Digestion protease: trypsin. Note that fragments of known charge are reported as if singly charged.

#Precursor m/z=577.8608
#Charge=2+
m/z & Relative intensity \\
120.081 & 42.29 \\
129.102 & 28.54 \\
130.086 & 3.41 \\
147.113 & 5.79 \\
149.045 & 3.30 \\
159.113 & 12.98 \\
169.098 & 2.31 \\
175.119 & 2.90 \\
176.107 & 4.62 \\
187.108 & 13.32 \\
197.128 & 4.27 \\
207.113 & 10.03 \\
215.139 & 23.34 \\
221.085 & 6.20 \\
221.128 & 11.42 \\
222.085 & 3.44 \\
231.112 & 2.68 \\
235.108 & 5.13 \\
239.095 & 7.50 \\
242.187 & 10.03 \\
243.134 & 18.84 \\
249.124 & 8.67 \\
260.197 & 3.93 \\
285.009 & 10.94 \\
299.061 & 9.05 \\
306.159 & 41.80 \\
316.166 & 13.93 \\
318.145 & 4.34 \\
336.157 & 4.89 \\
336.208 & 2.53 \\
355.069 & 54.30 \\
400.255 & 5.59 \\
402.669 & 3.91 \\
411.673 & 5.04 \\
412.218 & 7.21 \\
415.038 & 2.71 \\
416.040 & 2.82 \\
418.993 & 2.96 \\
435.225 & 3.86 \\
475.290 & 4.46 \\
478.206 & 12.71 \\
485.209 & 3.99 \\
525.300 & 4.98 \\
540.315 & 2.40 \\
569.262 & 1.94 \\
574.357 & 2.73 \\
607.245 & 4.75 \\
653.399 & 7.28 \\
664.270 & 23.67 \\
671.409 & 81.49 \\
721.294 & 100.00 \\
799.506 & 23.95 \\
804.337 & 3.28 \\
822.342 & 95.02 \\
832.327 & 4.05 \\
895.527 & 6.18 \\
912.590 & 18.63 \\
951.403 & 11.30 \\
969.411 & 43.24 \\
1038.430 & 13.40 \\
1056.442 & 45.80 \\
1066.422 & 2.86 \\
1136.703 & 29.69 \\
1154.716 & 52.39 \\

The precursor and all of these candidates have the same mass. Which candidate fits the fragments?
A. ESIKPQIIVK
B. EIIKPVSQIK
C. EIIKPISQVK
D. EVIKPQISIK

(B)

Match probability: 0.99
Fragment assignments: y6 (671.409), precursor (1154.716), y1-H2O (129.102), y7 (799.506), a2 (215.139), b2 (243.134), y8 (912.590), y2-H2O (242.187), y6-H2O (653.399), int(PVSQ) (412.218), b8 (895.527), y1 (147.113), y7²⁺ (400.255), int(PVSQI) (525.300), y4 (475.290), y2 (260.197), y1-NH3 (130.086), y5 (574.357), y6²⁺ (336.208)